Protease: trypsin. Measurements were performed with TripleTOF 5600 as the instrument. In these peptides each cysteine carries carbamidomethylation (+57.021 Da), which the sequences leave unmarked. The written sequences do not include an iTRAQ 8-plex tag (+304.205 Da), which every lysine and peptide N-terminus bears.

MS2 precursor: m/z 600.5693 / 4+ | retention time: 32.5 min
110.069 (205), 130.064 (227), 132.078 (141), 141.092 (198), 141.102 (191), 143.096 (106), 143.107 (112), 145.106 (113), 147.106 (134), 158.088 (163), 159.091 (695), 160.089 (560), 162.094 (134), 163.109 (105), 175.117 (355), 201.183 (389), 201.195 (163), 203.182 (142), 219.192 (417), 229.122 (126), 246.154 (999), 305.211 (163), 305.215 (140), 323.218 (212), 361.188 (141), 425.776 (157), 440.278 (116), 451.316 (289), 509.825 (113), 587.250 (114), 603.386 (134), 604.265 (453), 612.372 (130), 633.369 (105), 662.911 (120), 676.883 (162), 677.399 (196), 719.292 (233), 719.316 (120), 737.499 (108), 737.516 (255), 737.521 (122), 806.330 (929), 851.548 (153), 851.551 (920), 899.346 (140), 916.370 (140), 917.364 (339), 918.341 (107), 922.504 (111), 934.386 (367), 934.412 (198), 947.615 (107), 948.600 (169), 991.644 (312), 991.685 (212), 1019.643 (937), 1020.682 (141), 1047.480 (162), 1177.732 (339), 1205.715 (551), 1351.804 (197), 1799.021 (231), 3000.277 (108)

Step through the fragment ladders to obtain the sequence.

Precursor record: m/z 600.5693 | charge 4+ | neutral mass 2398.248 Da.

y ions read from the C-terminal end; the starting point is water plus a proton (19.018):
y1 175.117: +156.099 = R
y2 246.154: +71.037 = A
y3 361.188: +115.034 = D
y5 604.265: +243.077 = a gap that could be D + Q, or E + N
y6 719.292: +115.027 = D
y7 806.330: +87.038 = S
y8 934.386: +128.056 = Q
y9 1047.480: +113.094 = L/I
Interval from the last y ion to the full peptide (MH+): 1351.78 = residues left unassigned

Beginning at a proton (1.007), read the b ions from the N-terminus:
b1 737.516: +736.509 = K(+304.21) with the terminal +304.21
b2 851.551: +114.035 = N
b3 948.600: +97.049 = P
b4 1019.643: +71.043 = A
b5 1205.715: +186.072 = W

The complement of y 1047.480 lies 147.07 from b 1205.715: F

So far the sequence reads KNPAWFLQSD{243.077}DAR, with masses in place of the unread parts. Leu and Ile weigh the same, so both are written L.

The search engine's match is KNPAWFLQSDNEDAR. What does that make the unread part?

The gap of 243.077 is NE, calculated 243.086.
The whole peptide comes to 2398.249 Da, against 2398.248 measured.

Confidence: 0.99
Labelled peaks:
159.09: immonium W
175.12: y1
246.15: y2
305.21: intact tag
361.19: y3
587.25: y5-NH3
604.27: y5
719.29: y6
737.52: b1
806.33: y7
851.55: b2
916.37: y8-H2O
917.36: y8-NH3
934.39: y8
948.60: b3
991.64: a4
1019.64: b4
1047.48: y9
1205.72: b5